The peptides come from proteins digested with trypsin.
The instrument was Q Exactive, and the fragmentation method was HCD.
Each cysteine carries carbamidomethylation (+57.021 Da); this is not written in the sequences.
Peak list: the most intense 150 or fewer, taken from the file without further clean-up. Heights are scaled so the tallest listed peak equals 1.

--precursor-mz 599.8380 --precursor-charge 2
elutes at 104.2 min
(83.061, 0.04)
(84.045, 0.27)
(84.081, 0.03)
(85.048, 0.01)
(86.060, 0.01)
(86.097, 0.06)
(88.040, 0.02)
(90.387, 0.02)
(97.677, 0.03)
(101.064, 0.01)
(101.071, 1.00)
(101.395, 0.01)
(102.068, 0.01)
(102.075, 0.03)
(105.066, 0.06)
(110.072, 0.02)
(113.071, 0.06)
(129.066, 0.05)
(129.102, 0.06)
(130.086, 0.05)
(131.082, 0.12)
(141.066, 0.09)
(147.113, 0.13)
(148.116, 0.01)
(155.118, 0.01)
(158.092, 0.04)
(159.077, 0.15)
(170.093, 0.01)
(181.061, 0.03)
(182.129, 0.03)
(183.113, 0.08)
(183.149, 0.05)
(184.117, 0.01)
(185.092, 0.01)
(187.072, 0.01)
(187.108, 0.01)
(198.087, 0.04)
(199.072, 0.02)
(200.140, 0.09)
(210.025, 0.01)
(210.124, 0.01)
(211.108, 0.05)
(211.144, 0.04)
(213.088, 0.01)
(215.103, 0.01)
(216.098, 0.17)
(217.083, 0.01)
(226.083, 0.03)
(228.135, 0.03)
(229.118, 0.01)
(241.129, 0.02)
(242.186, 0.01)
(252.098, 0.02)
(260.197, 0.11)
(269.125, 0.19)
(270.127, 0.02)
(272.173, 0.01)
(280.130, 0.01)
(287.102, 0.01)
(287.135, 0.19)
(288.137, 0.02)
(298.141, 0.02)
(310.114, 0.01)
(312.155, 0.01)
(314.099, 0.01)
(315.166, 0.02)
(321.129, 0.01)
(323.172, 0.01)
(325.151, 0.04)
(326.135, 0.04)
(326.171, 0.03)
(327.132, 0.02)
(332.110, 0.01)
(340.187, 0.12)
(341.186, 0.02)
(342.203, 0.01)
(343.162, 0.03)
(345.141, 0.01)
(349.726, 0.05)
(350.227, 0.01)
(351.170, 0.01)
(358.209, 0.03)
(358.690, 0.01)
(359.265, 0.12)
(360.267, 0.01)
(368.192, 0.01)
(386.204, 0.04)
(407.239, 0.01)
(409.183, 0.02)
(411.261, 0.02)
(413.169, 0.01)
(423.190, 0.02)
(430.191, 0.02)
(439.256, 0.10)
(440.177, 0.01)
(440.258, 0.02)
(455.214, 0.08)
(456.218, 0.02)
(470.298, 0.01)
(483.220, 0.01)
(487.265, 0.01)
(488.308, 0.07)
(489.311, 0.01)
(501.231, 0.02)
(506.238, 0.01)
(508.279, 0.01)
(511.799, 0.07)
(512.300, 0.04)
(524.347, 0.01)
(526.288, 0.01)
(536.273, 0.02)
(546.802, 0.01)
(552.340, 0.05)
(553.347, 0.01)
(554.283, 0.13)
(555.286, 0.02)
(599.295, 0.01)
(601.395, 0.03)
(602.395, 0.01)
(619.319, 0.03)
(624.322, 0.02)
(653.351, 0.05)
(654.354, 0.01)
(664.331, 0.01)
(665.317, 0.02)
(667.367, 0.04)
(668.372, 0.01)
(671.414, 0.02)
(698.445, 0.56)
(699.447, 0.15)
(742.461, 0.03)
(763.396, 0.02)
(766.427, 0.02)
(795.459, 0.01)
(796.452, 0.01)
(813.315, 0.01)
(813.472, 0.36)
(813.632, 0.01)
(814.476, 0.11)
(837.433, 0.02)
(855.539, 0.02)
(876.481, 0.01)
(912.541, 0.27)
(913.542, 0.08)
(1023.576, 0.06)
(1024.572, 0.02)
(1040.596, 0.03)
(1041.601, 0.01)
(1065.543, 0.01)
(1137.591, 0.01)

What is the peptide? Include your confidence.
ASQVDPLEVLK
P(correct): 99%
Close rivals: -

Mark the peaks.
147.113 (y1), 260.197 (y2), 359.265 (y3), 488.308 (y4), 698.445 (y6), 349.726 (y6++), 813.472 (y7), 407.239 (y7++), 912.541 (y8), 1040.596 (y9), 159.077 (b2), 287.135 (b3), 386.204 (b4), 501.231 (b5), 129.102 (y1-H2O), 130.086 (y1-NH3), 242.186 (y2-H2O), 470.298 (y4-H2O), 795.459 (y7-H2O), 796.452 (y7-NH3), 1023.576 (y9-NH3), 511.799 (y9-H2O++), 141.066 (b2-H2O), 269.125 (b3-H2O), 368.192 (b4-H2O), 483.220 (b5-H2O), 131.082 (a2), 358.209 (a4), 183.149 (int PL-CO), 185.092 (int DP-CO), 187.108 (int VD-CO), 198.087 (int SQ-H2O), 200.140 (int QV-CO), 211.108 (int EV-H2O), 211.144 (int PL), 213.088 (int DP), 215.103 (int VD), 216.098 (int SQ), 228.135 (int QV), 229.118 (int EV), 312.155 (int VDP), 315.166 (int SQV), 326.171 (int DPL), 340.187 (int PLE), 342.203 (int LEV), 343.162 (int QVD), 430.191 (int SQVD), 439.256 (int PLEV), 455.214 (int DPLE), 552.340 (int PLEVL), 84.045 (imm E-H2O), 84.081 (imm K-NH3), 86.097 (imm L/I), 88.040 (imm D), 101.071 (imm Q), 85.048 (imm E-H2O iso1), 102.075 (imm Q iso1), 148.116 (y1 iso1), 270.127 (b3-H2O iso1), 288.137 (b3 iso1), 350.227 (y6++ iso1), 360.267 (y3 iso1), 440.258 (int PLEV iso1), 456.218 (int DPLE iso1), 489.311 (y4 iso1), 512.300 (y9-H2O++ iso1), 553.347 (int PLEVL iso1), 699.447 (y6 iso1), 814.476 (y7 iso1), 913.542 (y8 iso1), 1024.572 (y9-NH3 iso1), 1041.601 (y9 iso1)